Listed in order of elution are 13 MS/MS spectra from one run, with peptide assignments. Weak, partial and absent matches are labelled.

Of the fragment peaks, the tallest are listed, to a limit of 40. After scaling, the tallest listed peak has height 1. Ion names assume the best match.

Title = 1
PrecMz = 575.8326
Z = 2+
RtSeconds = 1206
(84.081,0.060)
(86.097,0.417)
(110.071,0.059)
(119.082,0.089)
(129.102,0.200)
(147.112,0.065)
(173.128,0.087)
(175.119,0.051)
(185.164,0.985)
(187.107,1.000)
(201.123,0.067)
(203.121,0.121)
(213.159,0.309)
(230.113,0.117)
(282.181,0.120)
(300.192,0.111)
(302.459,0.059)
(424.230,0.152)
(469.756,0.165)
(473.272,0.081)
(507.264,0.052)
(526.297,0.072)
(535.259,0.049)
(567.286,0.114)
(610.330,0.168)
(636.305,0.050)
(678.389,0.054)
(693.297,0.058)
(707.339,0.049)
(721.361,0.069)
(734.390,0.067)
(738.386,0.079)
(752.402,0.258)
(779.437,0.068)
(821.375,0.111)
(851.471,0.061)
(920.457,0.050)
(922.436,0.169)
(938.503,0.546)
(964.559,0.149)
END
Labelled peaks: 187.107 (y2); 473.272 (y5); 610.330 (y6); 738.386 (y7); 851.471 (y8); 938.503 (y9); 469.756 (y9++); 526.297 (y10++); 213.159 (b2); 300.192 (b3); 678.389 (b6); 779.437 (b7); 964.559 (b9); 721.361 (y7-NH3); 282.181 (b3-H2O); 185.164 (a2); 173.128 (int(IS-CO)); 201.123 (int(IS)); 424.230 (int(HTGK)); 84.081 (immonium K-NH3); 86.097 (immonium L/I); 110.071 (immonium H)
Putative peptide: VISIQHTGKPA
Estimated confidence: firm
Elemental formula: C51H87N15O15; Bonds covered: 8 of 10; Source protein: SHSP domain-containing protein (100118132, A0A7M7G6A0); Specificity: one end was not made by the enzyme; Stretches of unproven order: G8-K9, P10-A11

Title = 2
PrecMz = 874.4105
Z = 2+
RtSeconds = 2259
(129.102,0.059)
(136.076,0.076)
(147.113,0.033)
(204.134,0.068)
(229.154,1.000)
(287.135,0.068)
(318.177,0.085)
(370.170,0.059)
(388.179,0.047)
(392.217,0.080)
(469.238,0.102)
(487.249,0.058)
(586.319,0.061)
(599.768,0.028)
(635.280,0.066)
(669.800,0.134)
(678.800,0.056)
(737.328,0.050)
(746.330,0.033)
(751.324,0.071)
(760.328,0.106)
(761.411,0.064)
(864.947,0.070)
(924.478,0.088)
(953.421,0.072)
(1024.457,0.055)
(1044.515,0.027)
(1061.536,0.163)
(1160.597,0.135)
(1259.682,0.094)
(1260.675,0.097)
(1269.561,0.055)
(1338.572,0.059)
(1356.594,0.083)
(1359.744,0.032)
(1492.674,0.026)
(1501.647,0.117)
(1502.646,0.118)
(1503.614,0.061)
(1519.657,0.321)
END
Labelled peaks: 229.154 (y2); 392.217 (y3); 953.421 (b8); 1024.457 (b9); 599.768 (b11++); 1269.561 (b12); 635.280 (b12++); 1356.594 (b13); 678.800 (b13++); 1519.657 (b14); 760.328 (b14++); 1338.572 (b13-H2O); 669.800 (b13-H2O++); 1501.647 (b14-H2O); 751.324 (b14-H2O++); 136.076 (immonium Y); 1502.646 (b14-H2O M+1)
Putative peptide: NKENHC(cam)GIASSASYPL
Estimated confidence: good
Elemental formula: C73H114N22O26S; Bonds covered: 6 of 15; Source protein: Cathepsin L (A0A7M7QEV7); Specificity: one end was not made by the enzyme; Stretches of unproven order: N1-I8, P15-L16

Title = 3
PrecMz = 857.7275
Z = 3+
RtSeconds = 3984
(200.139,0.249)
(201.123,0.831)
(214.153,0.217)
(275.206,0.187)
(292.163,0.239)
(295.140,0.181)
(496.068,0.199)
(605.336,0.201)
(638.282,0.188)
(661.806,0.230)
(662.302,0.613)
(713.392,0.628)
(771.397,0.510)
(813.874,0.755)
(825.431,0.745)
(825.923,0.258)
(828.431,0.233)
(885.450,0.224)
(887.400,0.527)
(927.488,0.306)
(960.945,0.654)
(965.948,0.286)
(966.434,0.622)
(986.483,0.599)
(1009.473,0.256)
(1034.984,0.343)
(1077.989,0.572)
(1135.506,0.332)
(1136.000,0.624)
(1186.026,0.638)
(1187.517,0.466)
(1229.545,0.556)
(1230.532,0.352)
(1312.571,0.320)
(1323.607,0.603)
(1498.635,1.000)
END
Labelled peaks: 275.206 (y2); 713.392 (y5); 828.431 (y6); 885.450 (y7); 986.483 (y8); 1312.571 (y10); 1498.635 (y12); 813.874 (y13++); 887.400 (y14++); 960.945 (y15++); 1077.989 (y17++); 1135.506 (y18++); 1186.026 (y19++); 1229.545 (y20++); 201.123 (b2); 292.163 (int(YK)); 295.140 (int(FF)); 1136.000 (y18++ M+1)
Putative peptide: LSTDSFFFKGEYM(diox)TGDQFYKK
Estimated confidence: good
Elemental formula: C119H167N25O37S; Bonds covered: 14 of 20; Stretches of unproven order: S5-F6, G10-E11, Y12-M13, Q17-Y19

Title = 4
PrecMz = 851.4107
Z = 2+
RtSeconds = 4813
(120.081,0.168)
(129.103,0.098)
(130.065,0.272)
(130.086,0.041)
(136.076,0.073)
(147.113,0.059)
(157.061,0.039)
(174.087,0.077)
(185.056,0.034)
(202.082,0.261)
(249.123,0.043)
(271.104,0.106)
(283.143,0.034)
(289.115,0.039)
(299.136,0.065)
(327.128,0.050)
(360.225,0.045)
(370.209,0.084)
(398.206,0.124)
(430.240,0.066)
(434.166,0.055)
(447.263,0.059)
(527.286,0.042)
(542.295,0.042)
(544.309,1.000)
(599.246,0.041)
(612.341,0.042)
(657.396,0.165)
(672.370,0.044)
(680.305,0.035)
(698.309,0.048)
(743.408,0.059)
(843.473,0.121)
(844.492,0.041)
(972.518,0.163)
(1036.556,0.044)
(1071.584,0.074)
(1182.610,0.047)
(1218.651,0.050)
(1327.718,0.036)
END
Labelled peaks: nothing assigned
Putative peptide: none found

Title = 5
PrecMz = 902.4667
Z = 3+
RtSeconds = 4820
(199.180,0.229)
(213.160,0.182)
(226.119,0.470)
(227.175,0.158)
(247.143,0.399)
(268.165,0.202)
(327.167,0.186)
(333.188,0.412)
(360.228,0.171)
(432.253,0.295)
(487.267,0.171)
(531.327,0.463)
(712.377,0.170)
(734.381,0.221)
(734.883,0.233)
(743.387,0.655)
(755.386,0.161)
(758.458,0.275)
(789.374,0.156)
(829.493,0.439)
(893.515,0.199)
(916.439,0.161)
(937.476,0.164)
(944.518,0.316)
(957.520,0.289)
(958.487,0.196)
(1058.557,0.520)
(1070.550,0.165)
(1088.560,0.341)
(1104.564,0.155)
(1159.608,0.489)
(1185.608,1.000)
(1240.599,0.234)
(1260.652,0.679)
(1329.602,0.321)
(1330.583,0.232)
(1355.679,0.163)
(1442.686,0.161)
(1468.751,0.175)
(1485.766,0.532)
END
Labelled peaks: 333.188 (y3); 432.253 (y4); 531.327 (y5); 758.458 (y7); 829.493 (y8); 944.518 (y9); 1058.557 (y10); 1159.608 (y11); 1260.652 (y12); 1485.766 (y14); 743.387 (y14++); 957.520 (b9); 1088.560 (b10); 1468.751 (y14-NH3); 734.381 (y14-H2O++); 734.883 (y14-NH3++); 268.165 (b3-H2O); 1070.550 (b10-H2O); 213.160 (int(IV)); 226.119 (int(PQ)); 327.167 (int(PQT))
Putative peptide: IATLTSQLEMMPQTTNDANIVVSAR at M+1
Estimated confidence: firm
Elemental formula: C113H194N32O40S2; Bonds covered: 12 of 24; Source protein: CH-like domain-containing protein (100123853, A0A7M7G9Z5); Stretches of unproven order: I1-E9, P12-Q13, N19-I20, S23-R25

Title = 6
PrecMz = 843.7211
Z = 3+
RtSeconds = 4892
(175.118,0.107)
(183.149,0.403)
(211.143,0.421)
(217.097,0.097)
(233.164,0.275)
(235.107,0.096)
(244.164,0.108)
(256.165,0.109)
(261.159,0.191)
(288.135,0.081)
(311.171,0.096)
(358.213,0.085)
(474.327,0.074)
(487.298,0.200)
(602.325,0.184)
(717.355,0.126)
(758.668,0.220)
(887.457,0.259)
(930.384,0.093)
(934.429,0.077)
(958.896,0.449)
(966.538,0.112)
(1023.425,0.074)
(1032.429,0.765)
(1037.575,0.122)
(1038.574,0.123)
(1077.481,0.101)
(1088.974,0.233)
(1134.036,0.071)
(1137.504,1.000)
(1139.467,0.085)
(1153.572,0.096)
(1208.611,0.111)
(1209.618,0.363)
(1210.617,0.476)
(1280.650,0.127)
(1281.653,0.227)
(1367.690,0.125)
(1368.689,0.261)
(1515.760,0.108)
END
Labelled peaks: 175.118 (y1); 487.298 (y4); 602.325 (y5); 717.355 (y6); 887.457 (y8); 930.384 (y16++); 958.896 (y17++); 1032.429 (y18++); 1088.974 (y19++); 1137.504 (y20++); 758.668 (y20+++); 256.165 (b3); 1023.425 (y18-H2O++); 183.149 (int(PL-CO)); 211.143 (int(PL)); 233.164 (int(LF-CO)); 261.159 (int(LF)); 358.213 (int(PLF))
Putative peptide: GVVPLFGTDDEC(cam)TTQGLDDLQAR and a sodium ion in place of a proton (+21.982 Da), position not fixed by the fragments
Estimated confidence: tentative

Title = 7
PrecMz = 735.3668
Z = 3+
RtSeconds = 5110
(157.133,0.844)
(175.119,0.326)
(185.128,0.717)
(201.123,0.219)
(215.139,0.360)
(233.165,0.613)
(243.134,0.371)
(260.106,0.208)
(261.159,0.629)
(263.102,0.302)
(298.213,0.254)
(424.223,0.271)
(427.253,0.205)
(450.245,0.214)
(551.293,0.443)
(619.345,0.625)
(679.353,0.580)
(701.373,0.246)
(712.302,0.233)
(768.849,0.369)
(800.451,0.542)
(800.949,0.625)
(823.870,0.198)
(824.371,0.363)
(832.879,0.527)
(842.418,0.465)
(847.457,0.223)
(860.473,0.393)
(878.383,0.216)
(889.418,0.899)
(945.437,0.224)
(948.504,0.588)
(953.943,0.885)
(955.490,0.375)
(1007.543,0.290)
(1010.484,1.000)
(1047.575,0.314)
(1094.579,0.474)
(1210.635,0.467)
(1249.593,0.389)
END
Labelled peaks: 175.119 (y1); 450.245 (y3); 551.293 (y4); 679.353 (y5); 842.418 (y6); 955.490 (y7); 712.302 (y11++); 768.849 (y12++); 832.879 (y13++); 889.418 (y14++); 953.943 (y15++); 1010.484 (y16++); 185.128 (b2); 298.213 (b3); 427.253 (b4); 1249.593 (b11); 823.870 (y13-H2O++); 824.371 (y13-NH3++); 945.437 (y15-NH3++); 157.133 (a2); 215.139 (int(LE-CO)); 243.134 (int(LE))
Putative peptide: ALLELQLDSEDLYQTFQR with a sodium ion in place of a proton (+21.982 Da) (unlocalised)
Estimated confidence: good
Source protein: Tr-type G domain-containing protein (A0A7M7G7I0)

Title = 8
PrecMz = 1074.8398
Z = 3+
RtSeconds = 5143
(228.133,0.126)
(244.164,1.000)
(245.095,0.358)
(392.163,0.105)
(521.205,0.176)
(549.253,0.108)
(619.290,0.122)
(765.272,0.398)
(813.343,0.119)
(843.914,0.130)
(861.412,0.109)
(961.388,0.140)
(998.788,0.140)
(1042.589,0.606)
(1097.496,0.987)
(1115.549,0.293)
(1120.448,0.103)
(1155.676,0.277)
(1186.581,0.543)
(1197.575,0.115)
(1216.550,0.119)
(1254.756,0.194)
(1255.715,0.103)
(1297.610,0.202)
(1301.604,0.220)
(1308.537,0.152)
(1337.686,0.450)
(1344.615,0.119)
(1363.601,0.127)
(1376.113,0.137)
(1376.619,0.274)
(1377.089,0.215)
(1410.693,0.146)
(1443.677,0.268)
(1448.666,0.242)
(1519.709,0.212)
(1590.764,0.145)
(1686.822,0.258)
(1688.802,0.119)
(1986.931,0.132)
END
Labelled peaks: 244.164 (y2); 1363.601 (y12); 1686.822 (y15); 843.914 (y15++); 1115.549 (y20++); 998.788 (y26+++); 228.133 (b2); 619.290 (b5); 392.163 (int(PM(ox)F)); 521.205 (int(PM(ox)FE)); 765.272 (int(PM(ox)FEED))
Putative peptide: NIPM(ox)FEEDPVFAEPIIFC(cam)HFAEGVGDPK at M+1
Estimated confidence: good
Elemental formula: C148H213N33O44S2; Bonds covered: 6 of 27; Source protein: Dynein beta chain, ciliary (A0A7M7H569); Stretches of unproven order: N1-I2, P3-F5, E6-D8, P9-E13, P14-I16, F17-D26, P27-K28

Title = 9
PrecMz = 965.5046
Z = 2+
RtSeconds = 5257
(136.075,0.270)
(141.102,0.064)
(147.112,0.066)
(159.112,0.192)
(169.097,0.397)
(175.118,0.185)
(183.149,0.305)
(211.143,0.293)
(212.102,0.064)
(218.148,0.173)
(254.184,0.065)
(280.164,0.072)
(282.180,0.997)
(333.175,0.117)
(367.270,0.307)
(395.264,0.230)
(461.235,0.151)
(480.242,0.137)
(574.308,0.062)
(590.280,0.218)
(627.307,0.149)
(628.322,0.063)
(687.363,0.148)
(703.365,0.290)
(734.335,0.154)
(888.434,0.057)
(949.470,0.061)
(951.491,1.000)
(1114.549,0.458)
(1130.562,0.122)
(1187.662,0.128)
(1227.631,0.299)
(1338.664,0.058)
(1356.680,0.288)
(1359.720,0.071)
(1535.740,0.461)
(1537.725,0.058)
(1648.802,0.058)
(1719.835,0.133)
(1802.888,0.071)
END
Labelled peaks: nothing assigned
Putative peptide: unassigned

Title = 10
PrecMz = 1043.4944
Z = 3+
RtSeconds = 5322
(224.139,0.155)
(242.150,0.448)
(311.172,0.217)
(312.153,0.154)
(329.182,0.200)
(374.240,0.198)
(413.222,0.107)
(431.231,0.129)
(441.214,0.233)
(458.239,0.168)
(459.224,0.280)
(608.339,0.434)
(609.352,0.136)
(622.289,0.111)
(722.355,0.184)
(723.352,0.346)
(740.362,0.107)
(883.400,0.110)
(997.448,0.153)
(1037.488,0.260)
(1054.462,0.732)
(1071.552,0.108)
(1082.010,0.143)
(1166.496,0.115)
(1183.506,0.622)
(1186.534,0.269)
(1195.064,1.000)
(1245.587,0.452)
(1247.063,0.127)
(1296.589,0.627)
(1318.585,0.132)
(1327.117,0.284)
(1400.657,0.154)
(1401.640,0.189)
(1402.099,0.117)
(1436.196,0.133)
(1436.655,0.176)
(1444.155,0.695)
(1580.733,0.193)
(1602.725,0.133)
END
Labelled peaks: 374.240 (y3); 608.339 (y5); 883.400 (y7); 997.448 (y8); 1054.462 (y9); 1183.506 (y10); 1296.589 (y11); 1580.733 (y14); 1195.064 (y21++); 1245.587 (y22++); 1327.117 (y23++); 1400.657 (y24++); 1444.155 (y25++); 242.150 (b2); 329.182 (b3); 740.362 (b6); 224.139 (b2-H2O); 311.172 (b3-H2O); 312.153 (b3-NH3); 458.239 (b4-H2O); 459.224 (b4-NH3); 622.289 (b5-NH3); 722.355 (b6-H2O); 1037.488 (p-H2O+++)
Putative peptide: QISFYTPEGLNYLGNIIEGNC(cam)DSFNIK with a sodium ion in place of a proton (+21.982 Da); the site is not settled
Estimated confidence: good

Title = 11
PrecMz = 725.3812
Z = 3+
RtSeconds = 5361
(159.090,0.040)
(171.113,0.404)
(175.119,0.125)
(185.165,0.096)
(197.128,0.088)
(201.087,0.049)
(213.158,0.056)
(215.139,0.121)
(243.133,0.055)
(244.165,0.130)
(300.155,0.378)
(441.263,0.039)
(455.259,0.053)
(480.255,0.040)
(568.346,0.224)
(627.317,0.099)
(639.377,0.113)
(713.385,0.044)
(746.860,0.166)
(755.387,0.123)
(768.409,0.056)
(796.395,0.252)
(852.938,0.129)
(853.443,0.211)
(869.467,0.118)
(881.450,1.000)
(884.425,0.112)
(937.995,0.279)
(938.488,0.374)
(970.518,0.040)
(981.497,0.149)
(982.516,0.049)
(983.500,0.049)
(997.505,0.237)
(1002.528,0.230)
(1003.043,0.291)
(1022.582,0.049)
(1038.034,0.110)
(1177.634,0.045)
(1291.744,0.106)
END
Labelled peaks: nothing assigned
Putative peptide: no reliable match

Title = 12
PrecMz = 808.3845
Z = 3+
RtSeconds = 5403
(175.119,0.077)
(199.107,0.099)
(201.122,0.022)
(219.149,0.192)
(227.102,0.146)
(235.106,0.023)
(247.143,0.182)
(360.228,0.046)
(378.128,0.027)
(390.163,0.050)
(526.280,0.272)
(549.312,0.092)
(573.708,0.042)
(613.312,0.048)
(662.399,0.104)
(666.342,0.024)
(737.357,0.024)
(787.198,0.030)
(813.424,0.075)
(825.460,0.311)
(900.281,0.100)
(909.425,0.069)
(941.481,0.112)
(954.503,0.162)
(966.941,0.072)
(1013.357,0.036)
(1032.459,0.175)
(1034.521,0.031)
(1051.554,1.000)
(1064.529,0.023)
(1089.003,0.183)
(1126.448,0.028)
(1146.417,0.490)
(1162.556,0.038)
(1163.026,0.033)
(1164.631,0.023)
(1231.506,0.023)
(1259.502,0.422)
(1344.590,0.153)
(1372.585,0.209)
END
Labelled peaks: 175.119 (y1); 549.312 (y4); 662.399 (y5); 825.460 (y6); 954.503 (y7); 1051.554 (y8); 526.280 (y8++); 1164.631 (y9); 909.425 (y14++); 966.941 (y15++); 1032.459 (y16++); 1089.003 (y17++); 247.143 (b2); 360.228 (b3); 1146.417 (b9); 1259.502 (b10); 1372.585 (b11); 1034.521 (y8-NH3); 219.149 (a2); 1231.506 (a10); 1344.590 (a11); 199.107 (int(PE-CO)); 227.102 (int(PE)); 390.163 (int(PEY))
Putative peptide: VFIMDNC(cam)EDLIPEYLNFIR and a sodium ion in place of a proton (+21.982 Da), position not fixed by the fragments
Estimated confidence: good
Source protein: Heat shock protein 83 (A0A7M7J988)

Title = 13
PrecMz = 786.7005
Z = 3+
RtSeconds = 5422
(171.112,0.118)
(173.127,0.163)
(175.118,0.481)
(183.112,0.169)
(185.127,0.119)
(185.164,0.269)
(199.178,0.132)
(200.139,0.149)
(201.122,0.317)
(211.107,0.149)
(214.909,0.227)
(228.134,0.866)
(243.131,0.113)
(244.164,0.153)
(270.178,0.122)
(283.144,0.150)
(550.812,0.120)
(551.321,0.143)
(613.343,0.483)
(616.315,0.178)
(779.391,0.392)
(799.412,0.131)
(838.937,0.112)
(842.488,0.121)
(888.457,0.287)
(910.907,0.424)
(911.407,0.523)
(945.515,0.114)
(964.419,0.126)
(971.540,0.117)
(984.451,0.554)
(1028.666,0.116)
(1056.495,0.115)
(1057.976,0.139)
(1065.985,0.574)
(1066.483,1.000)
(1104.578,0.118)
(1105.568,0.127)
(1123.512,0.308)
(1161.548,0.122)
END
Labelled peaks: 175.118 (y1); 616.315 (y4); 779.391 (y5); 1056.495 (y7); 910.907 (y14++); 984.451 (y15++); 1065.985 (y16++); 228.134 (b2); 211.107 (b2-NH3); 200.139 (a2); 911.407 (y14++ M+1); 1066.483 (y16++ M+1)
Putative peptide: LNYFTEDIGLNNYYFFFR with a sodium ion in place of a proton (+21.982 Da); the site is not settled
Estimated confidence: tentative

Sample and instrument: The sample was sourced from Nasonia vitripennis. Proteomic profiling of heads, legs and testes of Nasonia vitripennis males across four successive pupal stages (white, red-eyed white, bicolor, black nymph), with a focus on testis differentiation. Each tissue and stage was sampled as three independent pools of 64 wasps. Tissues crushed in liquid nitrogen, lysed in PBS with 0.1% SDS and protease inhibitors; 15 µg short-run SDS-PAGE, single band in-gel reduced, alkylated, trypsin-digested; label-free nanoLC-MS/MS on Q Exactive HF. Protein digestion was performed with trypsin. The instrument in this experiment was Q Exactive HF.